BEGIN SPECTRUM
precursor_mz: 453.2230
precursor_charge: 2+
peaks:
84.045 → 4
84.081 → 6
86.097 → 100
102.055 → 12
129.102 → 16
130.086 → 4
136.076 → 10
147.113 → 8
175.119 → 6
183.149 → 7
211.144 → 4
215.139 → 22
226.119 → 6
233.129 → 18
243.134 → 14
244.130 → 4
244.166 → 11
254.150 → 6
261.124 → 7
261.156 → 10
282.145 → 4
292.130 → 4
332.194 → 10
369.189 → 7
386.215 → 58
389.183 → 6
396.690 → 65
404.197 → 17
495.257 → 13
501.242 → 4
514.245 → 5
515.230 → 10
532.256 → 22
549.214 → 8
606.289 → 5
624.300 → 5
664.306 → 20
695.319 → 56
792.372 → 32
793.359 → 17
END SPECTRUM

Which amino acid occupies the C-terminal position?
That is lysine (K).

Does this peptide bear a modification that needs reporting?
Yes, report cyclisation to pyroglutamate on the N-terminus.

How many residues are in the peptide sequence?
Its length is 8 residues.

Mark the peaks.
84.045: a1+ | 84.081: Imm-K-NH3 | 86.097: Imm-L/I | 102.055: Imm-E | 129.102: y1-H2O+ | 130.086: y1-NH3+ | 136.076: Imm-Y | 147.113: y1+ | 244.130: y2-NH3+ | 254.150: a3+ | 261.156: y2+ | 282.145: b3+ | 332.194: y3+ | 495.257: y4+ | 606.289: y5-H2O+ | 624.300: y5+

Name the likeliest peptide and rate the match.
{"(pyro)-EGLEYANK": "near certain"}